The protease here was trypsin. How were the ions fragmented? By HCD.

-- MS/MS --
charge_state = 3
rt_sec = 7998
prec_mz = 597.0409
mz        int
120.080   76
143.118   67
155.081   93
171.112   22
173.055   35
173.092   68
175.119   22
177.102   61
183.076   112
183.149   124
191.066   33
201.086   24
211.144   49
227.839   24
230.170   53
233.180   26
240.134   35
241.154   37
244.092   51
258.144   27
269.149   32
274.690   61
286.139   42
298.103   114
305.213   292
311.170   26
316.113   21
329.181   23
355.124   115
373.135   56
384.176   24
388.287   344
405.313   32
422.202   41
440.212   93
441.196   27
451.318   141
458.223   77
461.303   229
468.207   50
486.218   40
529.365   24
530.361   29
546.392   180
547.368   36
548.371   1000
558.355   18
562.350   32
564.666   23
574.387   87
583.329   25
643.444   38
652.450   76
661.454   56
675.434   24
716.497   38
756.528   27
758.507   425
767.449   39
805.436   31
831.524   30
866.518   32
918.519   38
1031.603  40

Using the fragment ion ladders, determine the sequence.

Since the precursor at m/z 597.0409 has charge 3+, its neutral mass is 1788.101 Da.

The y series goes from the C-terminus, and its starting value is water plus a proton (19.018):
y1 451.318: +432.300 = K(+304.21)
y2 548.371: +97.053 = P
y3 661.454: +113.083 = L/I
y4 758.507: +97.053 = P
Delta mass, final y ion to intact peptide (MH+): 1030.60 = unidentified residues

Starting from a proton (1.007), the b series reads from the N-terminus:
b2 201.086: +200.079 = a gap that could be A + E
b3 316.113: +115.027 = D
b4 373.135: +57.022 = G
b5 486.218: +113.083 = L/I
b7 1031.603: +545.385 = a gap that could be K(+304.21) + L/I

Result: (200.079 Da)DGL(545.385 Da)PLPK[TMTpro], incomplete where a mass is shown. Each L may be isoleucine.

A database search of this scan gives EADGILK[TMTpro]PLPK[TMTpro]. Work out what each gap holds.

200.079 Da is EA, whose residues add up to 200.080.
545.385 Da is LK[TMTpro], whose residues add up to 545.386.
The whole peptide comes to 1788.101 Da, against 1788.101 measured.

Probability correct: 99%
What each peak is: internal GI-CO at 143.118, internal GI at 171.112, internal DG at 173.055, a2 at 173.092, b2-H2O at 183.076, internal PL-CO at 183.149, b2 at 201.086, internal PL at 211.144, internal ADG at 244.092, y2^2+ at 274.690, internal DGI at 286.139, b3-H2O at 298.103, whole tag at 305.213, b3 at 316.113, b4-H2O at 355.124, b4 at 373.135, y1 at 451.318, a5 at 458.223, b5-H2O at 468.207, b5 at 486.218, y2-H2O at 530.361, internal LK[TMTpro] at 546.392, y2 at 548.371, y3-H2O at 643.444, y6^2+ at 652.450, y3 at 661.454, internal GILK[TMTpro] at 716.497, internal ILK[TMTpro]P at 756.528, y4 at 758.507, b7 at 1031.603